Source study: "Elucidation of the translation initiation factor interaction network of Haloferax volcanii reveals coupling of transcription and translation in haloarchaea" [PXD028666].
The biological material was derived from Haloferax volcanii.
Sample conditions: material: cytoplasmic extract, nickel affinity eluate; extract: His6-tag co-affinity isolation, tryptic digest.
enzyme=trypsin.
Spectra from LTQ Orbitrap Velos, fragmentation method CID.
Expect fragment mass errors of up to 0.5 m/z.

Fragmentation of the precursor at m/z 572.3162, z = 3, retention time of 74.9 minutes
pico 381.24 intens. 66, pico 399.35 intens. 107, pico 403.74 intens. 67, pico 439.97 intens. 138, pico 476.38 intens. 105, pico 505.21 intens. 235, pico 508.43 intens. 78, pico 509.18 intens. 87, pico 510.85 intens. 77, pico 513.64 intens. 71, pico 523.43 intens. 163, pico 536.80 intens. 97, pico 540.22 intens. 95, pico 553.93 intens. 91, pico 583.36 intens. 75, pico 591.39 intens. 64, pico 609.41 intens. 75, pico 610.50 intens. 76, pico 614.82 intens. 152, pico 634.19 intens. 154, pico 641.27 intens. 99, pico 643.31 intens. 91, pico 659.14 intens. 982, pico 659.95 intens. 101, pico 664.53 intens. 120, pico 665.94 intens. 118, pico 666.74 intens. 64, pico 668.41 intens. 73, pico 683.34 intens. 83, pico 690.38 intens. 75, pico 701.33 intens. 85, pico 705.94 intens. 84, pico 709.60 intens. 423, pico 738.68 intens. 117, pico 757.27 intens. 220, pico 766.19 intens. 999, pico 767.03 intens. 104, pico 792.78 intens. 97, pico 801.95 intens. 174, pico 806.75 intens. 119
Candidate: LALTPIDADSASSRLGK
Estimated confidence: 0.90
Calculated monoisotopic mass: 1713.9261 Da
Mass error: +0.4 ppm
Intensity explained: 46%
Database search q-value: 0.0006
Protein match: Small ribosomal subunit protein eS4 (rps4e, A0A8T5BYS0)
Location: 104-120
Taxon: Haloferax volcanii
Precursor neutral mass: 1713.927 Da
Matched peaks: 553.93 y11++, 610.50 y12++, 659.14 y13++, 709.60 y14++, 766.19 y15++, 399.35 b4, 609.41 b6, 381.24 b4-H2O, 591.39 b6-H2O